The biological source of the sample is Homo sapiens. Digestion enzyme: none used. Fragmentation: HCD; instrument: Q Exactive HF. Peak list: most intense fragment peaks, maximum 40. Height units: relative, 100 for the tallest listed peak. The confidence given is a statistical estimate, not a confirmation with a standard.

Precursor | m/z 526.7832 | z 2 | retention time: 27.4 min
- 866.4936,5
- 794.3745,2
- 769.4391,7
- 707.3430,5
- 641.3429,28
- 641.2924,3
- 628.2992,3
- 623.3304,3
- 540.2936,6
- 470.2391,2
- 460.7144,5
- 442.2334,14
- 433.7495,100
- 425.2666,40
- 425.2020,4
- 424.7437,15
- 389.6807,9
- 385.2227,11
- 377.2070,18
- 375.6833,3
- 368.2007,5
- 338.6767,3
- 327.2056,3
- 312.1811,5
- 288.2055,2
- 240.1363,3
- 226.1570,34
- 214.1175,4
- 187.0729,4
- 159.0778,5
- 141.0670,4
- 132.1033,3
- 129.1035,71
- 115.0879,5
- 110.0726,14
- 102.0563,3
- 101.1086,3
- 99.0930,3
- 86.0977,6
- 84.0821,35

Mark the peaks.
132.1033 is y_1; 288.2055 is y_2; 425.2666 is y_3; 540.2936 is y_4; 641.3429 is y_5; 769.4391 is y_6; 385.2227 is y_6^2; 866.4936 is y_7; 433.7495 is y_7^2; 187.0729 is b_2; 628.2992 is b_6; 623.3304 is y_5-H2O; 424.7437 is y_7-H2O^2; 159.0778 is a_2; 226.1570 is PK internal; 327.2056 is PKT internal; 442.2334 is DPKT internal; 84.0821 is K-NH3 immonium; 86.0977 is L/I immonium; 101.1086 is K immonium; 110.0726 is H immonium

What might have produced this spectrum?
ADPKTDHRL (confidence 99%)

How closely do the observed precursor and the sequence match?
With a calculated m/z of 526.7778, the error comes to +10.2 ppm.

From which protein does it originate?
RNA transcription, translation and transport factor protein (RTRAF, Q9Y224), residues 231 to 239.